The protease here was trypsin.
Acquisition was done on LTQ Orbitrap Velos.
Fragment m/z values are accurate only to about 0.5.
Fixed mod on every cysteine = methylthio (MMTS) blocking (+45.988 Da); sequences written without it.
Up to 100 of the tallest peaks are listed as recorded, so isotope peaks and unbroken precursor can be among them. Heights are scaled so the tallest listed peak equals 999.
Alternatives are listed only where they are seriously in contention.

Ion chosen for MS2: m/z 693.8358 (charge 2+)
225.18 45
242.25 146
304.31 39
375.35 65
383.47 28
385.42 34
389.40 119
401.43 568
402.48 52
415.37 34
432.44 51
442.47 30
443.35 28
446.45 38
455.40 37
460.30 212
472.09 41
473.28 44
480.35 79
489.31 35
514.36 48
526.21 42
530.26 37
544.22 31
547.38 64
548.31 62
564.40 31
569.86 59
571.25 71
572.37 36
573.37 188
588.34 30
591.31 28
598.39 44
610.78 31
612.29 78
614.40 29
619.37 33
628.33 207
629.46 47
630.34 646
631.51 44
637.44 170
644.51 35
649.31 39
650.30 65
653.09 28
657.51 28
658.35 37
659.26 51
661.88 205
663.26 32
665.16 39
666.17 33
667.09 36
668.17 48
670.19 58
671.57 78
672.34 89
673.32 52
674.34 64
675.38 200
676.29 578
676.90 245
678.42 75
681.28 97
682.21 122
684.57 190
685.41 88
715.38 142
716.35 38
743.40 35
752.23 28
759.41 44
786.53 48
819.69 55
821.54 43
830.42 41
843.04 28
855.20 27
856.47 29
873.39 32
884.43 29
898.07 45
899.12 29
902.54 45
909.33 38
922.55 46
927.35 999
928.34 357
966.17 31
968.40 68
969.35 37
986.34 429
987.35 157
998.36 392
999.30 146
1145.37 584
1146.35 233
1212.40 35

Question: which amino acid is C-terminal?
R, arginine.

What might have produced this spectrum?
{"IQM(ox)APDSGGLPER": "firm, 99%"}

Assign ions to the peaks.
| m/z | ion |
|---|---|
| 927.35 | y9 |
| 1145.37 | y11 |
| 401.43 | y3 |
| 986.34 | b10 |
| 998.36 | y10 |
| 928.34 | y9 iso1 |
| 1146.35 | y11 iso1 |
| 460.30 | b4 |
| 628.33 | y6 |
| 573.37 | y11++ |
| 637.44 | y12++ |
| 987.35 | b10 iso1 |
| 242.25 | b2 |
| 999.30 | y10 iso1 |
| 715.38 | y7 |
| 389.40 | b3 |
| 672.34 | b6 |
| 571.25 | y5 |
| 968.40 | b10-H2O |
| 402.48 | y3 iso1 |
| 514.36 | y4 |
| 629.46 | y6 iso1 |
| 225.18 | b2-NH3 |
| 759.41 | b7 |
| 830.42 | y8 |
| 304.31 | y2 |
| 716.35 | y7 iso1 |
| 572.37 | y5 iso1 |
| 873.39 | b9 |

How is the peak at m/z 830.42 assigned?
The ion y8 accounts for m/z 830.42: the last 8 residues (DSGGLPER), charge 1+.

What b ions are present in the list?
b2, b3, b4, b6, b7, b9 and b10.

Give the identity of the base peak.
The ion y9 gives the peak at m/z 927.35; it corresponds to the last 9 residues (PDSGGLPER), charge 1+.

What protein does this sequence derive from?
K Homology domain-containing protein (BEMITA_LOCUS14208, A0A9P0APU7), residues 143 to 155 (not unique: other genes encoding it, 1).